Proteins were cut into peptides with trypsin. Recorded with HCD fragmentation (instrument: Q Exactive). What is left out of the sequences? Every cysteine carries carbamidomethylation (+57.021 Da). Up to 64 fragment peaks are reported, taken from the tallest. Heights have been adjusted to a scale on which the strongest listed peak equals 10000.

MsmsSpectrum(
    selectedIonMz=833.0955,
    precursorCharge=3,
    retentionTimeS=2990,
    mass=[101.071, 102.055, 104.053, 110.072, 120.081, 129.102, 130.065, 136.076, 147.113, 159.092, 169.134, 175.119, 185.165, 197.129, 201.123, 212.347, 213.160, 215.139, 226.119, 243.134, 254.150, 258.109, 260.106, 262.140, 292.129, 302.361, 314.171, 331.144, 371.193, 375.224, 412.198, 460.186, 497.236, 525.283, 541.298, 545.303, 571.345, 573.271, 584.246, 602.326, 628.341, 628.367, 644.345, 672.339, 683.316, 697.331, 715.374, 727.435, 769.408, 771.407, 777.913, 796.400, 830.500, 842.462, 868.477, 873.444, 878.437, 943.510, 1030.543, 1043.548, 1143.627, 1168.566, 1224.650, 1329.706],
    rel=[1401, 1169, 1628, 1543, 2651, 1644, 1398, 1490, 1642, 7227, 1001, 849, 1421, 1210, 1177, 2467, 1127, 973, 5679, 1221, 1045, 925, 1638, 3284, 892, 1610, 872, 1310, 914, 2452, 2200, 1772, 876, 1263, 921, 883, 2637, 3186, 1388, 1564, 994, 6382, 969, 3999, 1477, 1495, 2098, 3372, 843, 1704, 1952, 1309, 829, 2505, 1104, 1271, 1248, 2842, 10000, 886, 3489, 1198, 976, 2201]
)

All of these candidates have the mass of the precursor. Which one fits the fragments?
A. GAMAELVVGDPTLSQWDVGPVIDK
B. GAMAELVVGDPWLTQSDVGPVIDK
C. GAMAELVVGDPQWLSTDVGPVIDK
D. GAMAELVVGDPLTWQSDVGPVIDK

(C)
Per candidate, the matched b and y ions number 14 for A, 14 for B, 19 for C and 14 for D.

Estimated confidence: secure, 99%
Assignments:
  101.071 a2
  102.055 immonium E
  104.053 immonium M
  129.102 y1-18
  147.113 y1
  159.092 immonium W
  169.134 int(PV-28)
  185.165 int(LV-28)
  197.129 int(PV)
  201.123 int(LS)
  213.160 int(LV)
  215.139 int(EL-28)
  226.119 int(PQ)
  243.134 int(EL)
  254.150 int(VGP)
  260.106 b3
  262.140 y2
  314.171 int(AEL)
  331.144 b4
  371.193 int(VVGD)
  375.224 y3
  412.198 int(PQW)
  460.186 b5
  525.283 int(PQWL)
  571.345 y5
  573.271 b6
  628.367 y6
  644.345 a7
  672.339 b7
  727.435 y7
  771.407 b8
  777.913 y14^2
  842.462 y8
  943.510 y9
  1030.543 y10
  1143.627 y11
  1168.566 b12
  1329.706 y12